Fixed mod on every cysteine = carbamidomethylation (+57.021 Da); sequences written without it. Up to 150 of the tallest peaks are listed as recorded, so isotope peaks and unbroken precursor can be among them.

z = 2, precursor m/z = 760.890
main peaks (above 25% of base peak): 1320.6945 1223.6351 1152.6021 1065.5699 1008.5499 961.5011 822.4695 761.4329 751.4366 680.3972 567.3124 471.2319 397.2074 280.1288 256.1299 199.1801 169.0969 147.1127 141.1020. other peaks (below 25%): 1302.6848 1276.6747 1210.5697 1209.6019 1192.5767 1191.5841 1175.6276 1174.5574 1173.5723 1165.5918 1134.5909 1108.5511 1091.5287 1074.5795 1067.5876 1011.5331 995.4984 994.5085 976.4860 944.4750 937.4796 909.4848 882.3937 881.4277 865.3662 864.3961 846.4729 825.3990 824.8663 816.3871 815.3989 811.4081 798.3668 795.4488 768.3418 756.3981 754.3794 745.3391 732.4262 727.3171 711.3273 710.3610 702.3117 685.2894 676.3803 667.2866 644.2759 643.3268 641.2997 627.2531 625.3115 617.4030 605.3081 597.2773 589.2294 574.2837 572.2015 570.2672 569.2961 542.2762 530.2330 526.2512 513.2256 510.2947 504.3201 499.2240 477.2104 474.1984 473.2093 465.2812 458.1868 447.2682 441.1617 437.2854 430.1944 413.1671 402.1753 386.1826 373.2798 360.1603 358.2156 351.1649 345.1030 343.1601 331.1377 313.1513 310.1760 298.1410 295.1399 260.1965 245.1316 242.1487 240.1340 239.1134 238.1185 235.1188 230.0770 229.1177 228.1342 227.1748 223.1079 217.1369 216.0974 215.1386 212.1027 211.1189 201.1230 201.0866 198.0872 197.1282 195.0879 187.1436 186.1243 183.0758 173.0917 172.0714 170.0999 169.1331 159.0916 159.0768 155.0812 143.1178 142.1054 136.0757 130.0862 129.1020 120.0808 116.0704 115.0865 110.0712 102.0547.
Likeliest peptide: EAPASGWAALGLSYK
Certainty: 99%
Molecular formula: C70H105N17O21
Bonds covered: 13 of 14
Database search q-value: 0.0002
Measured neutral mass: 1519.765 Da
Annotated peaks: y(11) = 1152.60, y(8) = 822.47, y(13) = 1320.69, y(5) = 567.31, y(7) = 751.44, int(AP) = 169.10, y(10) = 1065.57, int(AP-28) = 141.10, y(12) = 1223.64, y(6) = 680.40, y(3) = 397.21, int(PAS) = 256.13, y(1) = 147.11, y(9) = 1008.55, b(3)-18 = 280.13, y(13)-18 = 1302.68, a(2) = 173.09, y(2) = 310.18, y(1)-18 = 129.10, int(PASG) = 313.15, y(1)-17 = 130.09, int(PASGWA) = 570.27, y(4) = 510.29, b(2) = 201.09, int(PAS-18) = 238.12, imm Y = 136.08, b(4)-18 = 351.16, imm W = 159.09, b(2)-18 = 183.08, int(SGW) = 331.14, int(ASGW) = 402.18, b(3) = 298.14, y(11)-18 = 1134.59, b(6) = 513.23, int(GWAA) = 386.18, int(ASG-18) = 198.09, int(AP-28) isotope = 142.11, int(ASG) = 216.10, int(AP) isotope = 170.10, a(1) = 102.05, int(LS) = 201.12, int(APA) = 240.13, int(ALG) = 242.15, int(AS) = 159.08

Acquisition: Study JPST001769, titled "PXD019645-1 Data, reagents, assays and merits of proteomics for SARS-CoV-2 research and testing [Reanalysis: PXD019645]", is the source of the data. Proteins were subjected to digestion with trypsin. Data were collected on Orbitrap Fusion Lumos.